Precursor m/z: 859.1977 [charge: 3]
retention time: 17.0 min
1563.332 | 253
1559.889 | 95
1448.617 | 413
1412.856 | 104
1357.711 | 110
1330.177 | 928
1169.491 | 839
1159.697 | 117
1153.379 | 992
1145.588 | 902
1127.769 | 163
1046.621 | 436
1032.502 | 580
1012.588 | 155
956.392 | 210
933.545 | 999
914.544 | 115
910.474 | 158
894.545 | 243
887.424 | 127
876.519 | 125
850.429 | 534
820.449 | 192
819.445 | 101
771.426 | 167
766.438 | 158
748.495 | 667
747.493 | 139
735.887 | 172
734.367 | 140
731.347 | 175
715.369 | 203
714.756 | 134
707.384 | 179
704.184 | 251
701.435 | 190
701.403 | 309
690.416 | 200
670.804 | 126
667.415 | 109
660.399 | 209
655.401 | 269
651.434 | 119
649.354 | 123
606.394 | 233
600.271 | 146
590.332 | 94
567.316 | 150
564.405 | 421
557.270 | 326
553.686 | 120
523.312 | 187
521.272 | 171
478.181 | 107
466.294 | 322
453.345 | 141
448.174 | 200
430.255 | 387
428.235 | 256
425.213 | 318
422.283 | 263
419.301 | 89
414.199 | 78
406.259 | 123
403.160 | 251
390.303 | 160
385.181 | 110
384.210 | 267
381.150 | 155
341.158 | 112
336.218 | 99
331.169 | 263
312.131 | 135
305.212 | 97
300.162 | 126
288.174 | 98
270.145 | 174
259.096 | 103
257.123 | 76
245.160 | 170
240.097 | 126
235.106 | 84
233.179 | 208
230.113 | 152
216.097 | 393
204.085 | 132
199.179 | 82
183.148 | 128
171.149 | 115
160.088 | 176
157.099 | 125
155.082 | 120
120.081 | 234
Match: [TMTpro]-ELC[Carbamidomethyl]LLLLNQSLLLPSLK[TMTpro] (confidence 99%)
Precursor error: +1.3 ppm
Share of listed intensity explained: 17%
Cleavages seen: 8 of 16
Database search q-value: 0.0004
Protein match: NBAS subunit of NRZ tethering complex (NBAS, A2RRP1)
Position in protein: 2241-2257
Organism: Homo sapiens
Stretches of unproven order: E1-C3, N8-L13, L16-K17
Assigned peaks:
m/z 305.212: whole tag
m/z 406.259: a1
m/z 422.283: y5-18^2+
m/z 564.405: y2
m/z 651.434: y3
m/z 707.384: b3
m/z 748.495: y4
m/z 820.449: b4
m/z 933.545: b5
m/z 1046.621: b6
m/z 1159.697: b7

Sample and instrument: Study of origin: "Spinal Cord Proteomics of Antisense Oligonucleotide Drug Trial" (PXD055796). Taxon: Homo sapiens. Conditions of this sample: run type: fraction series; material: spinal cord tissue; extract: high-pH reversed-phase peptide fraction; fraction: 55. The protease here was trypsin. Spectra from Orbitrap Astral, fragmentation method HCD.